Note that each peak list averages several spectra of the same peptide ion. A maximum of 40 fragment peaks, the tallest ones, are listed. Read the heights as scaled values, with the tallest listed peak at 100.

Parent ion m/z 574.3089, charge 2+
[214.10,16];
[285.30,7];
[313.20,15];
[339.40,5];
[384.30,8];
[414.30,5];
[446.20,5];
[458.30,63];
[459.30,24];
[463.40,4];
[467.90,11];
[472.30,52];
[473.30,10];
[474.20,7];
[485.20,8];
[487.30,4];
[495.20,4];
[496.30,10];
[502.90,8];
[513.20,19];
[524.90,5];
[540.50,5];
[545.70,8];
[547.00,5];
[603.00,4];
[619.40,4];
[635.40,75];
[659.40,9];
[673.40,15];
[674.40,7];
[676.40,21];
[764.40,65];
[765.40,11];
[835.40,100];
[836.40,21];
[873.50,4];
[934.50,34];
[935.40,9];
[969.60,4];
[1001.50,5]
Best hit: VNVAEYPSLR [0.99]
Elemental formula: C51H82N14O16
Cleavages seen: 6 of 9
Species: Escherichia coli
Ions assigned:
b_2 214.10
a_3 285.30
b_3 313.20
b_4 384.30
y_8^2 467.90
y_4 472.30
y_4+i 473.30
a_5 485.20
b_5-H2O 495.20
b_5-NH3 496.30
b_5 513.20
y_9^2 524.90
y_5 635.40
b_6-NH3 659.40
b_6 676.40
y_6 764.40
y_6+i 765.40
y_7 835.40
y_7+i 836.40
y_8 934.50
y_8+i 935.40

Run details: Source organism: Escherichia coli. Precursors were fragmented using CID. Fragment masses are of low resolution, good to about 0.5 m/z.